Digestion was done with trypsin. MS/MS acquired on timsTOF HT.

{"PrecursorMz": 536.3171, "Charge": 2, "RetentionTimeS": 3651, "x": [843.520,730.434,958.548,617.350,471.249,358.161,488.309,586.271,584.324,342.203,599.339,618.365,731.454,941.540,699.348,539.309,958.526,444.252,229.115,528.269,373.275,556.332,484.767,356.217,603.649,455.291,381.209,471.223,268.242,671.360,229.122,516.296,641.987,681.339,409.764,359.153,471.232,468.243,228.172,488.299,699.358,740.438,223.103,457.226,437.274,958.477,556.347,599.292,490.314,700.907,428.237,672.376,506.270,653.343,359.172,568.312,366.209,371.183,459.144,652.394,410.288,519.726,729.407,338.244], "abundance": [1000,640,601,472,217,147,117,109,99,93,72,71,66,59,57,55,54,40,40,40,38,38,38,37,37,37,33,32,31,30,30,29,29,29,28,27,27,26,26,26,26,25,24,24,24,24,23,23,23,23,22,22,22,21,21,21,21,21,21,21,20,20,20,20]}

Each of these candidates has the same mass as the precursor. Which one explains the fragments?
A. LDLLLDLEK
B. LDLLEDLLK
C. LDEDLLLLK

Option: B; peptide: LDLLEDLLK.

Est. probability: 0.99
What each peak is: 229.115 = b2 | 342.203 = b3 | 356.217 = internal LLE | 358.161 = internal LED | 373.275 = y3 | 437.274 = b4-H2O | 455.291 = b4 | 471.249 = internal DLLE | 488.309 = y4 | 556.332 = a5 | 584.324 = b5 | 599.339 = y5-H2O | 617.350 = y5 | 671.360 = a6 | 681.339 = b6-H2O | 699.358 = b6 | 730.434 = y6 | 843.520 = y7 | 958.548 = y8